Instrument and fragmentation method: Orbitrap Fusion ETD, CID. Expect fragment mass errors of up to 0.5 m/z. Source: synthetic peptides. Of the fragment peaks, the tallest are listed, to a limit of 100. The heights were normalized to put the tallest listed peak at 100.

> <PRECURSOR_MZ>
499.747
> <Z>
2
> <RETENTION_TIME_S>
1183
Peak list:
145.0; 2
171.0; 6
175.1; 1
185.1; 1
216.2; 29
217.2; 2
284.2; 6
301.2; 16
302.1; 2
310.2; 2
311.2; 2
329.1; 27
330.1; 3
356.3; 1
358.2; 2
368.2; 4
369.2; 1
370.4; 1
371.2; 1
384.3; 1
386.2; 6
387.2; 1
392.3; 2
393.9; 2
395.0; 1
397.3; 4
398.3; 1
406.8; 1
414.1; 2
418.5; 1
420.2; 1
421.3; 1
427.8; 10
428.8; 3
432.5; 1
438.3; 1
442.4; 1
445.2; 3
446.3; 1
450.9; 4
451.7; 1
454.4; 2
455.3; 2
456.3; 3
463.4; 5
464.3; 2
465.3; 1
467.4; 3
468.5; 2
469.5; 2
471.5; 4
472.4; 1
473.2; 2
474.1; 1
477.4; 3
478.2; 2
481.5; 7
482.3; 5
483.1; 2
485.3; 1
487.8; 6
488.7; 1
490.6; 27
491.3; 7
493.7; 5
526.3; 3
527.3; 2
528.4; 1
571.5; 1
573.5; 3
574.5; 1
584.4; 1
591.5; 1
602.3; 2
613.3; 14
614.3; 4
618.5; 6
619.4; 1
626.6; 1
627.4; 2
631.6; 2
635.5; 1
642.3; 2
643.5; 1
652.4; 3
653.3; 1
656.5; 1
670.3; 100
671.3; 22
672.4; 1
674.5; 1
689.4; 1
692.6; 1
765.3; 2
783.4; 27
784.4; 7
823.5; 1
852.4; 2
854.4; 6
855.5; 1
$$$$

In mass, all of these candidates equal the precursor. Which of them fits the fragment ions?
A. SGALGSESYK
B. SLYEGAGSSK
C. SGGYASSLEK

Selected: A, SGALGSESYK. Per candidate, the matched b and y ions number 18 for A, 5 for B and 5 for C.

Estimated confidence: 0.99
Matched peaks: 670.3 -> y6 | 216.2 -> b3 | 783.4 -> y7 | 329.1 -> b4 | 490.6 -> precursor-H2O++ | 301.2 -> a4 | 613.3 -> y5 | 427.8 -> y8++ | 784.4 -> y7 isotope | 386.2 -> b5 | 854.4 -> y8 | 614.3 -> y5 isotope | 368.2 -> b5-H2O | 397.3 -> y3 | 652.4 -> y6-H2O | 526.3 -> y4 | 852.4 -> b9 | 311.2 -> b4-H2O | 392.3 -> y7++ | 855.5 -> y8 isotope | 369.2 -> b5-H2O isotope | 398.3 -> y3 isotope | 387.2 -> b5 isotope